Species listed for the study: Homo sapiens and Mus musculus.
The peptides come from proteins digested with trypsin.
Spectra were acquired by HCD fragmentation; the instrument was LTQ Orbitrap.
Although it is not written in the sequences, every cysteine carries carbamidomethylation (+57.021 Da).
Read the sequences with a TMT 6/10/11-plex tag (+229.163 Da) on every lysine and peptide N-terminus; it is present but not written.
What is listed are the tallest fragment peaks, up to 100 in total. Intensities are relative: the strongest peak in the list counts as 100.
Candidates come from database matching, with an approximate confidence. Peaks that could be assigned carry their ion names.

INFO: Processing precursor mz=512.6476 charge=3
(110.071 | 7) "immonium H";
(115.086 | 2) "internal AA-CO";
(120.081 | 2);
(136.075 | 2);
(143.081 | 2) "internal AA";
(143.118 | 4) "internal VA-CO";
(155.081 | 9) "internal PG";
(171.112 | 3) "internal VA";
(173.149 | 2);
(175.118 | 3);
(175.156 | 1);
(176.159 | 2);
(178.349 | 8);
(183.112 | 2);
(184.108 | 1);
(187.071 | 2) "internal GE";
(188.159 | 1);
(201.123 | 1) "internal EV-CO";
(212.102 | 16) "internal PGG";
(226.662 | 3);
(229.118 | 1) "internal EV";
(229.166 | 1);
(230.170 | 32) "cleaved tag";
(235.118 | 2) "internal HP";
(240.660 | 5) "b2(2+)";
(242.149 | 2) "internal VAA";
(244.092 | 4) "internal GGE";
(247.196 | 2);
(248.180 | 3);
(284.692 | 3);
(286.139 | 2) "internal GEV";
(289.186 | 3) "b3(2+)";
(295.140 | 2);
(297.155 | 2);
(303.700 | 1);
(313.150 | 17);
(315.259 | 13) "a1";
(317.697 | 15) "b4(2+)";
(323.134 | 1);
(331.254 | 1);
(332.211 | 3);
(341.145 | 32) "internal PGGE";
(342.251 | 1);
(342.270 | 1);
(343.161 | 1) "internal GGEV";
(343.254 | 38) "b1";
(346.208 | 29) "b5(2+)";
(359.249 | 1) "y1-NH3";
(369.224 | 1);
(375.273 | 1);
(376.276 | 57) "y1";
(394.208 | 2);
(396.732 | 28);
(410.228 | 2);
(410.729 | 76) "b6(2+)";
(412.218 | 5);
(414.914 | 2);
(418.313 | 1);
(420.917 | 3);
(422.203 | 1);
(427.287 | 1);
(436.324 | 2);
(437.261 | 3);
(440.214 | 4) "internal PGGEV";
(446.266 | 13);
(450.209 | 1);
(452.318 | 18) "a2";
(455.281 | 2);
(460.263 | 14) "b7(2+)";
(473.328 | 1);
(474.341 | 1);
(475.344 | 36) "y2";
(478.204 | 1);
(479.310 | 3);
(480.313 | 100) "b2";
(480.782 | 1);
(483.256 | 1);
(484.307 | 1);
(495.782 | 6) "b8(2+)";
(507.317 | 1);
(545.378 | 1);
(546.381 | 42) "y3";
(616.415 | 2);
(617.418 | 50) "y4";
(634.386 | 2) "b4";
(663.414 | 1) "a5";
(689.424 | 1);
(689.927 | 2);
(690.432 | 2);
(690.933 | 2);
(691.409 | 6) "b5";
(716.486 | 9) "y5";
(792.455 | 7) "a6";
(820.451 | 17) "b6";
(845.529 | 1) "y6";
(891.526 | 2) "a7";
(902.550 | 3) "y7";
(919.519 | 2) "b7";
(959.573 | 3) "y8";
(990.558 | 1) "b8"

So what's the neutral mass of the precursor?
With 1.00728 as the proton mass, (m/z − 1.00728) × 3 = 1534.921 Da.

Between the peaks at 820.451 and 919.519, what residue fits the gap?
The spacing comes out at 99.068. That corresponds to valine (V), residue mass 99.068.

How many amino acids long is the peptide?
It contains 11 residues.

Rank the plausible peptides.
1. IHPGGEVAAVK 0.99

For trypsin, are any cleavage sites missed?
No site was missed.

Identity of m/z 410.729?
mz=410.729; ion=b6(2+); description=the first 6 residues (IHPGGE), charge 2+

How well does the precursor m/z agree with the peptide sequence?
Expected m/z 512.6485; deviation -1.8 ppm.

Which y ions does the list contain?
y1, y2, y3, y4, y5, y6, y7 and y8.